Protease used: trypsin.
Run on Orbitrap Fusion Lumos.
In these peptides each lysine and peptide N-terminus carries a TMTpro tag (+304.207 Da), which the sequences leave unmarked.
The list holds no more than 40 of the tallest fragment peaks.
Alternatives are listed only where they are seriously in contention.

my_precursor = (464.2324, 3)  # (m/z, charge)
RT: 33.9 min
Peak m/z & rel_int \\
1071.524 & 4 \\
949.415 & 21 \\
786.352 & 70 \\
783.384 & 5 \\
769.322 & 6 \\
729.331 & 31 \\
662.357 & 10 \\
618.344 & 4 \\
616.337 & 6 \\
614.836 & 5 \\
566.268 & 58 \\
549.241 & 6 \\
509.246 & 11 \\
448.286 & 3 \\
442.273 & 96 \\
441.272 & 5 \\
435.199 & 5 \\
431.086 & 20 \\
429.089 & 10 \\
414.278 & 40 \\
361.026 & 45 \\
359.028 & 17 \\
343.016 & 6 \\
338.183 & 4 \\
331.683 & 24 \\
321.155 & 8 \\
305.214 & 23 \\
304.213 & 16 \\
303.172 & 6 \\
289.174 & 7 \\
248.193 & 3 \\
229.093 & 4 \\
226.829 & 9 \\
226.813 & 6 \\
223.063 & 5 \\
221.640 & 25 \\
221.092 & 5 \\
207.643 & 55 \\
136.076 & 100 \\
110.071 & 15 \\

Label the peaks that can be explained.
338.183,y2
509.246,y4
566.268,y5
729.331,y6
786.352,y7
949.415,y8
442.273,b1
221.640,b1++
303.172,b2++
662.357,b3
331.683,b3++
321.155,y2-NH3
435.199,y3-NH3
549.241,y5-NH3
769.322,y7-NH3
414.278,a1
221.092,internal YG
229.093,internal GGN
110.071,immonium H
136.076,immonium Y
305.214,tag ion

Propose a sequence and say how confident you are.
HYGYGGNYR (near certain)

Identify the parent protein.
Phosphoglycerol transferase (Bd2574, Q6MK39), residues 283 to 291.